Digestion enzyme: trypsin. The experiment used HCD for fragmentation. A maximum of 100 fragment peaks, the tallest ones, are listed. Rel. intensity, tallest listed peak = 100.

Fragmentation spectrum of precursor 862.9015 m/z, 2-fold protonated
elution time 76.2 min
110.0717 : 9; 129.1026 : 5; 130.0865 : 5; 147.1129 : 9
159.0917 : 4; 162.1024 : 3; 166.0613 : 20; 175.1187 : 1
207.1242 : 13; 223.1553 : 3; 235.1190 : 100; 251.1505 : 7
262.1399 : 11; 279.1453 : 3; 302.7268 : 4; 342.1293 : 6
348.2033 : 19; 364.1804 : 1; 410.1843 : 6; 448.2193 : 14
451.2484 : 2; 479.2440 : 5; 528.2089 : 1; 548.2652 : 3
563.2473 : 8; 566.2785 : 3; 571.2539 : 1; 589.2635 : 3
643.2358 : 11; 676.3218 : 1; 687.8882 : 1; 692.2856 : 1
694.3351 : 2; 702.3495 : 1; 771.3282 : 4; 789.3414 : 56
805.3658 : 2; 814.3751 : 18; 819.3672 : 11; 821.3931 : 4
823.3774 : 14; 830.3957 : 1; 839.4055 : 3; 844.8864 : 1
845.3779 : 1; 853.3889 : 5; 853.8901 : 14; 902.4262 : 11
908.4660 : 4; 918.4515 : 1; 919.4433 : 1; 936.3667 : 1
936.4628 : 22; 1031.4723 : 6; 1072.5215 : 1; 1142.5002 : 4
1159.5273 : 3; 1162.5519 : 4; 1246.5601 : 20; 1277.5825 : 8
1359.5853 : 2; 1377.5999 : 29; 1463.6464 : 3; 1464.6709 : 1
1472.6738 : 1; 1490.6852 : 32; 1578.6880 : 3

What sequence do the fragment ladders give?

Precursor record: m/z 862.9015 | charge 2+ | neutral mass 1723.788 Da.

For the y series, read from the C-terminus and start from water plus a proton (19.018):
y1 147.1129: +128.0951 = K
y2 262.1399: +115.0270 = D
y3 448.2193: +186.0794 = W
y4 563.2473: +115.0280 = D
y5 692.2856: +129.0383 = E
y6 789.3414: +97.0558 = P
y7 902.4262: +113.0848 = L/I
y8 1031.4723: +129.0461 = E
y9 1159.5273: +128.0550 = Q
y10 1246.5601: +87.0328 = S
y11 1377.5999: +131.0398 = M
y12 1490.6852: +113.0853 = L/I
What is left from the last y ion to MH+: 234.11 = a gap, perhaps A + Y, or F + S, or H + P

Start at 1.007 (a proton) and follow the b series from the N-terminus:
b2 235.1190: +234.1117 = a gap, perhaps A + Y, or F + S, or H + P
b3 348.2033: +113.0843 = L/I
b4 479.2440: +131.0407 = M
b5 566.2785: +87.0345 = S
b6 694.3351: +128.0566 = Q
b7 823.3774: +129.0423 = E
b8 936.4628: +113.0854 = L/I
b10 1162.5519: +226.0891 = a gap, perhaps E + P
b11 1277.5825: +115.0306 = D
b13 1578.6880: +301.1055 = a gap, perhaps D + W
Delta mass, final b ion to full peptide (MH+ minus water): 128.10 = K

Combined: {234.1117}LMSQELPEDWDK. These steps give only the mass of each gap. Leu and Ile weigh the same, so both are written L.

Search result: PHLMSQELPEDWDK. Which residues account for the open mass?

Gap 234.1117 -> PH (234.112)
Calculated mass 1723.788 Da; observed 1723.788 Da.

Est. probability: 99%
Annotation: y1 = 147.1129, y2 = 262.1399, y3 = 448.2193, y4 = 563.2473, y5 = 692.2856, y6 = 789.3414, y7 = 902.4262, y8 = 1031.4723, y9 = 1159.5273, y10 = 1246.5601, y11 = 1377.5999, y12 = 1490.6852, y13++ = 814.3751, b2 = 235.1190, b3 = 348.2033, b4 = 479.2440, b5 = 566.2785, b6 = 694.3351, b7 = 823.3774, b8 = 936.4628, b10 = 1162.5519, b11 = 1277.5825, b13 = 1578.6880, y1-H2O = 129.1026, y1-NH3 = 130.0865, y6-H2O = 771.3282, y9-NH3 = 1142.5002, y11-H2O = 1359.5853, y12-H2O = 1472.6738, b5-H2O = 548.2652, b6-H2O = 676.3218, b7-H2O = 805.3658, b8-H2O = 918.4515, b8-NH3 = 919.4433, a2 = 207.1242, a4 = 451.2484, a8 = 908.4660, precursor-H2O++ = 853.8901, HL-CO internal = 223.1553, HL internal = 251.1505, PED internal = 342.1293, PEDW internal = 528.2089, PEDWD internal = 643.2358, imm H = 110.0717, imm W = 159.0917